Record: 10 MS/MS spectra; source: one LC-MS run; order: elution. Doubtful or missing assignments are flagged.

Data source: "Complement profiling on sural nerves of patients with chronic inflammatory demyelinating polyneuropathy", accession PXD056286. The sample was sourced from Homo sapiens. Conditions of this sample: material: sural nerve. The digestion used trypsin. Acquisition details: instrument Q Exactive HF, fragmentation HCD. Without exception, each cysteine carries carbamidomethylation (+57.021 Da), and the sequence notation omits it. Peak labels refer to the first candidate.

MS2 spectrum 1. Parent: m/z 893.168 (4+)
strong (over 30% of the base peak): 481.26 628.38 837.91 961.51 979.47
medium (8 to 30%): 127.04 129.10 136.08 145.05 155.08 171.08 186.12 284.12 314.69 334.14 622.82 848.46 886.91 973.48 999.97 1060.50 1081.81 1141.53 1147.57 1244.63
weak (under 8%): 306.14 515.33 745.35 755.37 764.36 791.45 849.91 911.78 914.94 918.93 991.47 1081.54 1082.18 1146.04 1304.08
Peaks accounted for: no ion series assigned
Call: unassigned

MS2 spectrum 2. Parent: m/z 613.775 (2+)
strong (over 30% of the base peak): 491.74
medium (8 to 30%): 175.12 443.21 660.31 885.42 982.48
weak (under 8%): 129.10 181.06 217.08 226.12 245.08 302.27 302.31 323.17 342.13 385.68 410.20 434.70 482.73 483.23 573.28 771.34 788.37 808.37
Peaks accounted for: no ion series assigned
Call: no confident match

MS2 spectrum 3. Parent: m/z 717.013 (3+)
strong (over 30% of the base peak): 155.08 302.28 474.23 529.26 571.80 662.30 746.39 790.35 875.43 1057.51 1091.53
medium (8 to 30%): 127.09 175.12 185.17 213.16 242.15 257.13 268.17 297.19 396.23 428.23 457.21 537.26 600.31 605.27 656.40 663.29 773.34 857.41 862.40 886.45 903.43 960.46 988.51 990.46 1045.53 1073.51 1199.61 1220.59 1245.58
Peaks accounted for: no ion series assigned
Call: no confident match
Some peaks fit a peptide that may have been co-isolated: AYGPGIEPTGNMVK [z=2] - y7 746.39, y8 875.43, y9 988.51, y10 1045.53, y12 1199.61

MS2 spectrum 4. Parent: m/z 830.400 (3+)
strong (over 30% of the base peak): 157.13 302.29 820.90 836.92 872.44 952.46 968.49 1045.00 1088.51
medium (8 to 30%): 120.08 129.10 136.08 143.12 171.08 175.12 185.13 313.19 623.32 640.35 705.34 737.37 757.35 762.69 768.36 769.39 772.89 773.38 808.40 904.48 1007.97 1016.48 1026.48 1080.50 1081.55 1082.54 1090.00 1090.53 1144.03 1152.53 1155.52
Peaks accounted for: no ion series assigned
Call: unidentified

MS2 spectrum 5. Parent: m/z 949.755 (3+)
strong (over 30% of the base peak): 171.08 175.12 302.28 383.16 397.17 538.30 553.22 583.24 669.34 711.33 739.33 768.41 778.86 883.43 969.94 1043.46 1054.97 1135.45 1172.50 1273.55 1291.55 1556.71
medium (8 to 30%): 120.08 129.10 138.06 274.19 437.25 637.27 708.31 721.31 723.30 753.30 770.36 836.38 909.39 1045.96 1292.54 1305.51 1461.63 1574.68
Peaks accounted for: no ion series assigned
Call: unassigned

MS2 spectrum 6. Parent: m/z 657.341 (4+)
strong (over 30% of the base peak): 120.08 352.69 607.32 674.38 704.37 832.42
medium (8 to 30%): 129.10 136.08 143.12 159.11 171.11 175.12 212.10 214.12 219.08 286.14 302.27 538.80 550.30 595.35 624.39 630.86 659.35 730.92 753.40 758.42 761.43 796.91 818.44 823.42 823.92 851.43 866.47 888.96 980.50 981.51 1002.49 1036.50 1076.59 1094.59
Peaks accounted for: no ion series assigned
Call: none found

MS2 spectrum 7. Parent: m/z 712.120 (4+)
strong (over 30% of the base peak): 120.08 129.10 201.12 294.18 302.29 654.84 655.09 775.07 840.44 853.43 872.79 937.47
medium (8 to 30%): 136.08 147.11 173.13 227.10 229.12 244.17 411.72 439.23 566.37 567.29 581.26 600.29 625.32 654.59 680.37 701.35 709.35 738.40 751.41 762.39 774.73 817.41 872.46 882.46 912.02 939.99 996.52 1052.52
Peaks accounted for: no ion series assigned
Call: none found

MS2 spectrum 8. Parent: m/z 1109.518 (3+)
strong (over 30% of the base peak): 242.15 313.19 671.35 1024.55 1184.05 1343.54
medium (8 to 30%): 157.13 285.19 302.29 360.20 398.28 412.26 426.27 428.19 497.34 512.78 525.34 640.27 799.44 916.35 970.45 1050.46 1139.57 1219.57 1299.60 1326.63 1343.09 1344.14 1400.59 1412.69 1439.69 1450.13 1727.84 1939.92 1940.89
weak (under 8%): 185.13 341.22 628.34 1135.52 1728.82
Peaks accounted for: no ion series assigned
Call: unknown

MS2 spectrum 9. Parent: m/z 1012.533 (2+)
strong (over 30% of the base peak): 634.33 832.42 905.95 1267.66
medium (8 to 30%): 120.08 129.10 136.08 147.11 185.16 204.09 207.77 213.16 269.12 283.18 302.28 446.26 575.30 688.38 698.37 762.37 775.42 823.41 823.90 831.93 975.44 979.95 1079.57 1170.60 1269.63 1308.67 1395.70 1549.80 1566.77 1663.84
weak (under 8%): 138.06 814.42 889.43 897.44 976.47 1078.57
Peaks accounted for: no ion series assigned
Call: not identified

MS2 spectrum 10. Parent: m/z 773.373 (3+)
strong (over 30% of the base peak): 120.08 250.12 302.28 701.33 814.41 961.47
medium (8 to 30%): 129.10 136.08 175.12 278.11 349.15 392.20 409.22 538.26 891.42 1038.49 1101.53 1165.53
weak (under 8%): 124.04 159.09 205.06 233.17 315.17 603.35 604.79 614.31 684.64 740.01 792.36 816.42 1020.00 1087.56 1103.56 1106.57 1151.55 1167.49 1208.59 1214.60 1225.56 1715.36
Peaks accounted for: no ion series assigned
Call: not identified
Some peaks fit a peptide that may have been co-isolated: NYAEAKDVFLGM[+15.9949]FLYEYAR [z=3] - y1 175.12, b2 278.11, b3 349.15, y3 409.22, y4 538.26, y5 701.33, b7 792.36, y6 814.41, b8 891.42, y7 961.47, b9 1038.49, y9 1165.53, b11 1208.59